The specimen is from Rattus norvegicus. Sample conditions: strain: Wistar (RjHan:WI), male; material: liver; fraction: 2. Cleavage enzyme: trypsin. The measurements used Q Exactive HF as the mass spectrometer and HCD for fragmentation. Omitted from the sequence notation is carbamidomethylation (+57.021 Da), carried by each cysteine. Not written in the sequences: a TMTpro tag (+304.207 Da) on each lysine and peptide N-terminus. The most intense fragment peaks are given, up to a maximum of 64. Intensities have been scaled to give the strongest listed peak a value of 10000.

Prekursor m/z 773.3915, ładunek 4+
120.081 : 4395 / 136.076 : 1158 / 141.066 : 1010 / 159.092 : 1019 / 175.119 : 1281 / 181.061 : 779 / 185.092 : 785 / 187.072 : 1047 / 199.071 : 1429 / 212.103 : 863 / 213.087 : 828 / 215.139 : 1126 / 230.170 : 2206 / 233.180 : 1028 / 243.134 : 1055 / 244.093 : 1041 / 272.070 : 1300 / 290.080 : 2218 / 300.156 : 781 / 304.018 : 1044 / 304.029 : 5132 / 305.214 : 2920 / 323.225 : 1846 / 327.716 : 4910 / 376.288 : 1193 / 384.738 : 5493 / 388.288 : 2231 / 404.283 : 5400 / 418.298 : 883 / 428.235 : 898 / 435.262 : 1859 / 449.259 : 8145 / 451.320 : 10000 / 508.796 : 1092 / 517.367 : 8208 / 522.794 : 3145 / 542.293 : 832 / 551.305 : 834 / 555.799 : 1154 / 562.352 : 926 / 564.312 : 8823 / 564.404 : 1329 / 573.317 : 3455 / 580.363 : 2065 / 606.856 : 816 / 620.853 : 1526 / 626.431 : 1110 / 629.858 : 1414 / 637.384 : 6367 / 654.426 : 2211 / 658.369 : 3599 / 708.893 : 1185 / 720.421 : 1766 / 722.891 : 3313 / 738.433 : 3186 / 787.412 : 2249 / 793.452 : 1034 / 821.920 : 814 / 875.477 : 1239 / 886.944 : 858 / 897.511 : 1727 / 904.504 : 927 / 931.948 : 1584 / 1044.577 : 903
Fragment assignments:
mz,ion
451.320,y1
564.312,b7-H2O++
517.367,b2
449.259,b5++
637.384,y3
384.738,b4++
404.283,b1
327.716,b3++
120.081,F immonium
658.369,b9++
573.317,b7++
722.891,b10++
738.433,y4
522.794,b6++
305.214,whole tag
787.412,b11++
290.080,int(EC)
654.426,b3
580.363,y2
720.421,y4-H2O
897.511,b5
931.948,b13++
620.853,b8-H2O++
629.858,b8++
272.070,int(EC-H2O)
376.288,a1
215.139,int(TL)
626.431,a3
243.134,int(EL)
187.072,int(GE)
244.093,int(NE)
562.352,y2-H2O
1044.577,b6
300.156,int(LGE)
Putative peptide: VIHNEFTLGEECELETM(ox)TGEK
Confidence: 90%
Mass error: +6.0 ppm
Source protein: Fatty acid-binding protein, liver (Fabp1, P02692)
Location: 58-78